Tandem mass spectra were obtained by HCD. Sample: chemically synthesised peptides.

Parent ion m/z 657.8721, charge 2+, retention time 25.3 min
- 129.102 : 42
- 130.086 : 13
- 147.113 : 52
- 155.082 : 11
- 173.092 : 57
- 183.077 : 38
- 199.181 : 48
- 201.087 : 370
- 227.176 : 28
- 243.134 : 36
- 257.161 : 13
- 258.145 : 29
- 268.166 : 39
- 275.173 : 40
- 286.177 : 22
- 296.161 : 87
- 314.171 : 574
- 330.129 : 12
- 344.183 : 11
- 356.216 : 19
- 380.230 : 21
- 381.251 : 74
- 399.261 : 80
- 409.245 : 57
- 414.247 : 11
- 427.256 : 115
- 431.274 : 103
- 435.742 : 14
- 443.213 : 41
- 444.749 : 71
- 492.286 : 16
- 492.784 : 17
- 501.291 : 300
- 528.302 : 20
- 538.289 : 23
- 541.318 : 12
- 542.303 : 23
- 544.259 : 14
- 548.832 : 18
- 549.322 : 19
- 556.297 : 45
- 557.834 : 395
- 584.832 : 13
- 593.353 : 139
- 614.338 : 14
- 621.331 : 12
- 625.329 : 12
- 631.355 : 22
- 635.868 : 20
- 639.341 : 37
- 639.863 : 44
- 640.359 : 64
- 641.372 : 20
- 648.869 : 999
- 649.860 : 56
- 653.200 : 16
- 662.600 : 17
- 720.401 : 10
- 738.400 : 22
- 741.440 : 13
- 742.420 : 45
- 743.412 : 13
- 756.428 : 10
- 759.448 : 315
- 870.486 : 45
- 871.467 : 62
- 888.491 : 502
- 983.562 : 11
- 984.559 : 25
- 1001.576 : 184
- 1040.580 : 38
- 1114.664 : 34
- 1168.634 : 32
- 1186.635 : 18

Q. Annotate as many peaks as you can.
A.
  129.102 y(1)-H2O
  130.086 y(1)-NH3
  147.113 y(1)
  173.092 a(2)
  183.077 b(2)-H2O
  199.181 int. LI-CO
  201.087 b(2)
  227.176 int. LI
  243.134 int. IE
  257.161 y(2)-H2O
  258.145 y(2)-NH3
  275.173 y(2)
  286.177 a(3)
  296.161 b(3)-H2O
  314.171 b(3)
  344.183 int. IET
  356.216 int. LIE
  380.230 y(6)++
  399.261 a(4)
  409.245 b(4)-H2O
  414.247 y(3)-NH3
  427.256 b(4)
  431.274 y(3)
  435.742 y(7)-H2O++
  444.749 y(7)++
  492.286 y(8)-H2O++
  492.784 y(8)-H2O++ iso1
  501.291 y(8)++
  528.302 a(5)
  538.289 b(5)-H2O
  541.318 y(4)-H2O
  542.303 y(4)-NH3
  548.832 y(9)-H2O++
  549.322 y(9)-NH3++
  556.297 b(5)
  557.834 y(9)++
  593.353 y(10)++
  639.341 b(6)-H2O
  641.372 y(5)-NH3
  648.869 prec-H2O++
  738.400 b(7)-H2O
  741.440 y(6)-H2O
  742.420 y(6)-NH3
  759.448 y(6)
  870.486 y(7)-H2O
  871.467 y(7)-NH3
  888.491 y(7)
  983.562 y(8)-H2O
  1001.576 y(8)
  1040.580 b(9)
  1114.664 y(9)
  1168.634 b(10)

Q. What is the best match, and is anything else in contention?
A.
#1 EALIETVQRQK: 99%

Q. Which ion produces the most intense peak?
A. The peak at m/z 648.869 is the ion prec-H2O++, which here means the whole peptide after loss of water.

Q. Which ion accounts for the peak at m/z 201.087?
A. m/z 201.087 corresponds to b(2), i.e. the first 2 residues (EA), charge 1+.

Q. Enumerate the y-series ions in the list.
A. y1, y2, y3, y6, y7, y8, y9 and y10.

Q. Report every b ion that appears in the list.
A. b2, b3, b4, b5, b9 and b10.